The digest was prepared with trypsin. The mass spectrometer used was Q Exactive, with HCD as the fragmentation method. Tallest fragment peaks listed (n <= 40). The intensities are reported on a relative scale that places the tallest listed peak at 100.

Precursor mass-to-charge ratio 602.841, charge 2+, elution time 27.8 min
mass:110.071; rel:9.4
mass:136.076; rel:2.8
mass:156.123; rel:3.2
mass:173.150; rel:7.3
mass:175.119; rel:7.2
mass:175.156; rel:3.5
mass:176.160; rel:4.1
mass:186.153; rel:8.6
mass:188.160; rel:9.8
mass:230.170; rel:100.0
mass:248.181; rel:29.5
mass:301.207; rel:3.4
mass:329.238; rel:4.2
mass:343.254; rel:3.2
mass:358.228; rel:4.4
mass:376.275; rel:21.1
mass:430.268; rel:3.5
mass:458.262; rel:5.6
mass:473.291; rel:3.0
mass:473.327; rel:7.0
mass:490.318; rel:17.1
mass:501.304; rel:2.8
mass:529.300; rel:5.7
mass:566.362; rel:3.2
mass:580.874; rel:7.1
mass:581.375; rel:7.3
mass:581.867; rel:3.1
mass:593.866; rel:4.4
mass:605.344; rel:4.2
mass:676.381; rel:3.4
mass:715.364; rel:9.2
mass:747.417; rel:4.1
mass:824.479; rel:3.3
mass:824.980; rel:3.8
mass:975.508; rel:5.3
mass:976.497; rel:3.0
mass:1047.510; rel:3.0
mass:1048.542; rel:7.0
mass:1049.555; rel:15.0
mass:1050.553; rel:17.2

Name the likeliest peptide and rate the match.
(+229.16)-PMAADNK(+229.16) - high

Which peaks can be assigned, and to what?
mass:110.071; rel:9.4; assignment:n/a
mass:136.076; rel:2.8; assignment:n/a
mass:156.123; rel:3.2; assignment:n/a
mass:173.150; rel:7.3; assignment:n/a
mass:175.119; rel:7.2; assignment:n/a
mass:175.156; rel:3.5; assignment:n/a
mass:176.160; rel:4.1; assignment:n/a
mass:186.153; rel:8.6; assignment:n/a
mass:188.160; rel:9.8; assignment:n/a
mass:230.170; rel:100.0; assignment:cleaved tag
mass:248.181; rel:29.5; assignment:n/a
mass:301.207; rel:3.4; assignment:n/a
mass:329.238; rel:4.2; assignment:n/a
mass:343.254; rel:3.2; assignment:n/a
mass:358.228; rel:4.4; assignment:n/a
mass:376.275; rel:21.1; assignment:y1
mass:430.268; rel:3.5; assignment:a2
mass:458.262; rel:5.6; assignment:b2
mass:473.291; rel:3.0; assignment:y2-NH3
mass:473.327; rel:7.0; assignment:n/a
mass:490.318; rel:17.1; assignment:y2
mass:501.304; rel:2.8; assignment:a3
mass:529.300; rel:5.7; assignment:b3
mass:566.362; rel:3.2; assignment:n/a
mass:580.874; rel:7.1; assignment:n/a
mass:581.375; rel:7.3; assignment:n/a
mass:581.867; rel:3.1; assignment:n/a
mass:593.866; rel:4.4; assignment:n/a
mass:605.344; rel:4.2; assignment:y3
mass:676.381; rel:3.4; assignment:y4
mass:715.364; rel:9.2; assignment:b5
mass:747.417; rel:4.1; assignment:y5
mass:824.479; rel:3.3; assignment:n/a
mass:824.980; rel:3.8; assignment:n/a
mass:975.508; rel:5.3; assignment:n/a
mass:976.497; rel:3.0; assignment:n/a
mass:1047.510; rel:3.0; assignment:n/a
mass:1048.542; rel:7.0; assignment:n/a
mass:1049.555; rel:15.0; assignment:n/a
mass:1050.553; rel:17.2; assignment:n/a